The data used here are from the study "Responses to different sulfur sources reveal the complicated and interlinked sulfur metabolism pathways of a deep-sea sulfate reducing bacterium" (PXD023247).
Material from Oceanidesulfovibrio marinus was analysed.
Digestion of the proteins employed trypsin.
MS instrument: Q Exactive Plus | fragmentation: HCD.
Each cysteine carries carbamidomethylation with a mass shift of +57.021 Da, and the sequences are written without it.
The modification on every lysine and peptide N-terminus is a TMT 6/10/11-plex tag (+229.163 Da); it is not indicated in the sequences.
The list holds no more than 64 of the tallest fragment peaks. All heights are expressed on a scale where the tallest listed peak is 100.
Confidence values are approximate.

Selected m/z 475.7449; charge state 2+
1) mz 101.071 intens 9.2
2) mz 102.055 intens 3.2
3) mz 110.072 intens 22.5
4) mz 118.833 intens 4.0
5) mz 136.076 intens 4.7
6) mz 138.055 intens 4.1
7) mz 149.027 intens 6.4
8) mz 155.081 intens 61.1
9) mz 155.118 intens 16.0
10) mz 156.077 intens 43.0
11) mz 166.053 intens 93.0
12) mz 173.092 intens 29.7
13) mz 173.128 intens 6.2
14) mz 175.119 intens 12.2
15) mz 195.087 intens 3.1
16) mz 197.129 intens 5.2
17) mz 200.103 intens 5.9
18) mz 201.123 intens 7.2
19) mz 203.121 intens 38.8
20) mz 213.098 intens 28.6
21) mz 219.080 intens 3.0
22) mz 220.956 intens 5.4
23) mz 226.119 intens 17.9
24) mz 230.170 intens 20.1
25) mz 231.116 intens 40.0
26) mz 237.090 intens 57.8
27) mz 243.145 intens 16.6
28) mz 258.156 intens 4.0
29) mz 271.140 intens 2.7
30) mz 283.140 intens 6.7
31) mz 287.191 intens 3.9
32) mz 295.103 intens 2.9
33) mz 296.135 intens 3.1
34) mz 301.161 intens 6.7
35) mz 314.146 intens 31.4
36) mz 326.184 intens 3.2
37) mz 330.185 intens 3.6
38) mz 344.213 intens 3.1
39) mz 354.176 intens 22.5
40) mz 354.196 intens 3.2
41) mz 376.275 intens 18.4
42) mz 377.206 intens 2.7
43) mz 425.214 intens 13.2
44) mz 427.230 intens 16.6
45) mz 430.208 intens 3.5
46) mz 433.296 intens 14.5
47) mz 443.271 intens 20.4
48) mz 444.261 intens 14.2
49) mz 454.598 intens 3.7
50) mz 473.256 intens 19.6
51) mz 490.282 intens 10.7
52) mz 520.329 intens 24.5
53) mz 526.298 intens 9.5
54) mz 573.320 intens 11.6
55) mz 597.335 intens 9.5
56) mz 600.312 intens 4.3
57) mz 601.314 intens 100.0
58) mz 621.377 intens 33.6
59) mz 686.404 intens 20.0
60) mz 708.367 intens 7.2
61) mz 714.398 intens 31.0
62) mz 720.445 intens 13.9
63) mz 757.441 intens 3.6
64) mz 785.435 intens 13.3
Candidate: GGEQIAM(ox) (prob. 0.99)
Backbone bonds with an ion: 6 of 6; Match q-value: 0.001; Protein's organism: Oceanidesulfovibrio marinus; Termini: one end was not made by the enzyme; Order taken from the database: none
Identified fragments:
1) mz 101.071 intens 9.2 <Imm-Q>
2) mz 102.055 intens 3.2 <Imm-E>
3) mz 110.072 intens 22.5 <?>
4) mz 118.833 intens 4.0 <?>
5) mz 136.076 intens 4.7 <?>
6) mz 138.055 intens 4.1 <?>
7) mz 149.027 intens 6.4 <?>
8) mz 155.081 intens 61.1 <?>
9) mz 155.118 intens 16.0 <?>
10) mz 156.077 intens 43.0 <?>
11) mz 166.053 intens 93.0 <y1>
12) mz 173.092 intens 29.7 <y2-CH4SO>
13) mz 173.128 intens 6.2 <?>
14) mz 175.119 intens 12.2 <?>
15) mz 195.087 intens 3.1 <?>
16) mz 197.129 intens 5.2 <?>
17) mz 200.103 intens 5.9 <?>
18) mz 201.123 intens 7.2 <?>
19) mz 203.121 intens 38.8 <?>
20) mz 213.098 intens 28.6 <?>
21) mz 219.080 intens 3.0 <y2-H2O>
22) mz 220.956 intens 5.4 <?>
23) mz 226.119 intens 17.9 <?>
24) mz 230.170 intens 20.1 <cleaved tag>
25) mz 231.116 intens 40.0 <?>
26) mz 237.090 intens 57.8 <y2>
27) mz 243.145 intens 16.6 <?>
28) mz 258.156 intens 4.0 <?>
29) mz 271.140 intens 2.7 <?>
30) mz 283.140 intens 6.7 <?>
31) mz 287.191 intens 3.9 <b1>
32) mz 295.103 intens 2.9 <?>
33) mz 296.135 intens 3.1 <?>
34) mz 301.161 intens 6.7 <?>
35) mz 314.146 intens 31.4 <?>
36) mz 326.184 intens 3.2 <?>
37) mz 330.185 intens 3.6 <?>
38) mz 344.213 intens 3.1 <b2>
39) mz 354.176 intens 22.5 <?>
40) mz 354.196 intens 3.2 <?>
41) mz 376.275 intens 18.4 <?>
42) mz 377.206 intens 2.7 <?>
43) mz 425.214 intens 13.2 <?>
44) mz 427.230 intens 16.6 <?>
45) mz 430.208 intens 3.5 <?>
46) mz 433.296 intens 14.5 <?>
47) mz 443.271 intens 20.4 <?>
48) mz 444.261 intens 14.2 <?>
49) mz 454.598 intens 3.7 <?>
50) mz 473.256 intens 19.6 <b3>
51) mz 490.282 intens 10.7 <?>
52) mz 520.329 intens 24.5 <?>
53) mz 526.298 intens 9.5 <?>
54) mz 573.320 intens 11.6 <a4>
55) mz 597.335 intens 9.5 <?>
56) mz 600.312 intens 4.3 <?>
57) mz 601.314 intens 100.0 <b4>
58) mz 621.377 intens 33.6 <?>
59) mz 686.404 intens 20.0 <a5>
60) mz 708.367 intens 7.2 <?>
61) mz 714.398 intens 31.0 <b5>
62) mz 720.445 intens 13.9 <?>
63) mz 757.441 intens 3.6 <a6>
64) mz 785.435 intens 13.3 <b6>